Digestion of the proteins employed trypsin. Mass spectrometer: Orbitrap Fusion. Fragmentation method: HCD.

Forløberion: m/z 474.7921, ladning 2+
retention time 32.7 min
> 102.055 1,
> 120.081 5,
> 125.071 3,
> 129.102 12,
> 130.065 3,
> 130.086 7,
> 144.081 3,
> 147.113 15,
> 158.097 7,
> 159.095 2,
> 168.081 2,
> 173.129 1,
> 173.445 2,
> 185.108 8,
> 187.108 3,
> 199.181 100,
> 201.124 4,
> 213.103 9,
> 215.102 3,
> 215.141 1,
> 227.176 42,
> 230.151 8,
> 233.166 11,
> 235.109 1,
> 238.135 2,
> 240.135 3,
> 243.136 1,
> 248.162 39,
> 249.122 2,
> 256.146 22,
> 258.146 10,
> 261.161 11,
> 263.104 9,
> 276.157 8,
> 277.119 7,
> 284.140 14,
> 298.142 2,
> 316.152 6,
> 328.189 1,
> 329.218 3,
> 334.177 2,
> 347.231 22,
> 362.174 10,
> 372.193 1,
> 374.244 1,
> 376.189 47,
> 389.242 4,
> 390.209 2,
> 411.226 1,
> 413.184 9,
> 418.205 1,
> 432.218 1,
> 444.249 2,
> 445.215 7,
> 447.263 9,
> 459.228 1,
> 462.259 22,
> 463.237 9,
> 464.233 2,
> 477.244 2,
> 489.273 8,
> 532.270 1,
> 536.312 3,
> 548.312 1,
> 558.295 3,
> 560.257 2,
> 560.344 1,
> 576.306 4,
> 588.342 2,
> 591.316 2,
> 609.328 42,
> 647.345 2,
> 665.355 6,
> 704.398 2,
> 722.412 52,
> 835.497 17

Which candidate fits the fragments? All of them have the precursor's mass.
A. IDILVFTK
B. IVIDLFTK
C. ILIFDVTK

The answer is ILIFDVTK, option C. Matching b and y ions: 3 for A, 3 for B and 8 for C.

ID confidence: 0.99
What each peak is: 120.081 is Imm-F, 129.102 is y1-H2O, 130.086 is y1-NH3, 147.113 is y1, 173.129 is internal VT-CO, 187.108 is internal DV-CO, 199.181 is a2, 201.124 is internal VT, 215.102 is internal DV, 227.176 is b2, 230.151 is y2-H2O, 233.166 is internal IF-CO, 235.109 is internal FD-CO, 248.162 is y2, 261.161 is internal IF, 263.104 is internal FD, 298.142 is internal DVT-H2O, 316.152 is internal DVT, 329.218 is y3-H2O, 347.231 is y3, 362.174 is internal FDV, 374.244 is internal LIF, 376.189 is internal IFD, 444.249 is y4-H2O, 462.259 is y4, 489.273 is internal LIFD, 591.316 is y5-H2O, 609.328 is y5, 704.398 is y6-H2O, 722.412 is y6, 835.497 is y7